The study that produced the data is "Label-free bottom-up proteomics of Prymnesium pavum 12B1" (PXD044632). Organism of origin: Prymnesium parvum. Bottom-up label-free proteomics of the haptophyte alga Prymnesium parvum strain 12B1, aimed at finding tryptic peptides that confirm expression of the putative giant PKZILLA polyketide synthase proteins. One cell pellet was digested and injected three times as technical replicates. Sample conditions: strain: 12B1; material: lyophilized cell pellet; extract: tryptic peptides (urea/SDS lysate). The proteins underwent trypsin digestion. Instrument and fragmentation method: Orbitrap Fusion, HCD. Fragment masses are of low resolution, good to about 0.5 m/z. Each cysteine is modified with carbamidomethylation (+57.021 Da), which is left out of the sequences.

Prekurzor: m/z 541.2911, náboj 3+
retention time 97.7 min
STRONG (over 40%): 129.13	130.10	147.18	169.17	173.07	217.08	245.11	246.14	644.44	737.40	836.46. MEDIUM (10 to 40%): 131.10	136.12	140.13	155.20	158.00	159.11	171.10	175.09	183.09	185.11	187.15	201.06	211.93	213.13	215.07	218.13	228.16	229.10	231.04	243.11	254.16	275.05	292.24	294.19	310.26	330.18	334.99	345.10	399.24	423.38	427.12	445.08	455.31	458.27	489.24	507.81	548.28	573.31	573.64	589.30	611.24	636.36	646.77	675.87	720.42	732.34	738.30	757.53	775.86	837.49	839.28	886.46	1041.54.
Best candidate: ETVDYKELADLVVK [0.99]
Calculated mass: 1620.8611 Da | Error: -5.9 ppm | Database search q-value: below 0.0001 | Species: Prymnesium parvum | Observed mass: 1620.851 Da | Order not shown by the fragments: E1-T2
Peak assignments:
129.13,y1-18
136.12,Y immonium
147.18,y1
213.13,b2-18
228.16,y2-18
231.04,b2
330.18,b3
345.10,y3
445.08,b4
458.27,y4
507.81,y9^2
573.31,y5
589.30,y10^2
644.44,y6
646.77,y11^2
757.53,y7
886.46,y8